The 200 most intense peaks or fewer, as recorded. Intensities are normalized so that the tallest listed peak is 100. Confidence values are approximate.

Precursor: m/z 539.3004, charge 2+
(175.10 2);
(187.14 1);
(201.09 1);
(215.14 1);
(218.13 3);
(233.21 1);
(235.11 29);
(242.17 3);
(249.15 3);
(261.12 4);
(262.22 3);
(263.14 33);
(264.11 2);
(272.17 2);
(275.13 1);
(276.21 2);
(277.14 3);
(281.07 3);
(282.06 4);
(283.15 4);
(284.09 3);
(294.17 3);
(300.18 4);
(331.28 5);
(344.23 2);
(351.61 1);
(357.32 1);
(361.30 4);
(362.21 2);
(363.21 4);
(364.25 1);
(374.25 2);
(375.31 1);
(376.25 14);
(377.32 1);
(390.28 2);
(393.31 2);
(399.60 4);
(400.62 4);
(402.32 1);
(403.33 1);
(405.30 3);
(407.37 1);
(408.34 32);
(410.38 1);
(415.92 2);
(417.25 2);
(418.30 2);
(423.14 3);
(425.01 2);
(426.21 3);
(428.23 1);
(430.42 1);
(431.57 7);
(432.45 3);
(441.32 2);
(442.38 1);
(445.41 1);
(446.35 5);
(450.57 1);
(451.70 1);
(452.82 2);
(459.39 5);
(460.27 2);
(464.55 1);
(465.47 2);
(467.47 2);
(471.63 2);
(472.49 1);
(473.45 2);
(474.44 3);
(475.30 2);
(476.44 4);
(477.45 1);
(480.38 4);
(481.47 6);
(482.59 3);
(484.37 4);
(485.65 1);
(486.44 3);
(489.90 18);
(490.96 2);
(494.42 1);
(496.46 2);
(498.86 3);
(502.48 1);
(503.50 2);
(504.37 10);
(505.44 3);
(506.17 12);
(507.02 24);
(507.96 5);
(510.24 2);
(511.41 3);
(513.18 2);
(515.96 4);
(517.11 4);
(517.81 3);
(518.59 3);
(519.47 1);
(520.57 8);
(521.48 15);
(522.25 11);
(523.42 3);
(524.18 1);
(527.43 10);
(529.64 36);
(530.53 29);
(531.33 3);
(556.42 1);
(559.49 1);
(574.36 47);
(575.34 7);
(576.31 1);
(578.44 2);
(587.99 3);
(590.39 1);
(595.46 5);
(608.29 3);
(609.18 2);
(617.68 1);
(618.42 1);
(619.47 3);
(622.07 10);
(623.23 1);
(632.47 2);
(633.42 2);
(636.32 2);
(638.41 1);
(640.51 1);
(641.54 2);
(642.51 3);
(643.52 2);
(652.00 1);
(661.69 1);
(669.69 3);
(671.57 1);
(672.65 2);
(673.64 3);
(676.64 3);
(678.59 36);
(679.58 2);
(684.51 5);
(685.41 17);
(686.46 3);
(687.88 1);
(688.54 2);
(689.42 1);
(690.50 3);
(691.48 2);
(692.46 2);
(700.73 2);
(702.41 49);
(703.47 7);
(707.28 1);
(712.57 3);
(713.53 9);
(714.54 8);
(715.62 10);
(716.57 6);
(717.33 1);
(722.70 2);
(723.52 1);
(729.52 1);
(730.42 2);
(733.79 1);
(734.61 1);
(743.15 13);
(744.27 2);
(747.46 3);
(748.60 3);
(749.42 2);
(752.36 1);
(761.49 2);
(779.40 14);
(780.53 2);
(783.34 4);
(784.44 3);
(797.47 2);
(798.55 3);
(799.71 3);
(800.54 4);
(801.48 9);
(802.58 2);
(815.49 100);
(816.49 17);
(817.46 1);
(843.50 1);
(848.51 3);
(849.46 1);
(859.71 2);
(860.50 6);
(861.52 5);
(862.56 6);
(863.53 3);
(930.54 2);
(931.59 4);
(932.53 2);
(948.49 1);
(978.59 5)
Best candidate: VYLQN[+0.9840]GAIAK
Assignment confidence: 0.99
Could also be: n/a
PTMs: deamidation on N5
Formula: C49H80N12O15
Calculated monoisotopic mass: 1076.5866 Da
Mass error: -0.3 ppm
Share of listed intensity explained: 40%
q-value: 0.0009
Labelled peaks:
218.13 → y(2)
331.28 → y(3)
459.39 → y(5)
574.36 → y(6)
702.41 → y(7)
815.49 → y(8)
408.34 → y(8)^2
978.59 → y(9)
489.90 → y(9)^2
263.14 → b(2)
376.25 → b(3)
504.37 → b(4)
747.46 → b(7)
860.50 → b(8)
931.59 → b(9)
685.41 → y(7)-NH3
235.11 → a(2)
377.32 → b(3) M+1
460.27 → y(5) M+1
505.44 → b(4) M+1
575.34 → y(6) M+1
686.46 → y(7)-NH3 M+1
703.47 → y(7) M+1
816.49 → y(8) M+1
932.53 → b(9) M+1

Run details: The digestion used trypsin. MS instrument: LTQ Orbitrap Velos | fragmentation: CID. Fragment tolerance: 0.5 m/z.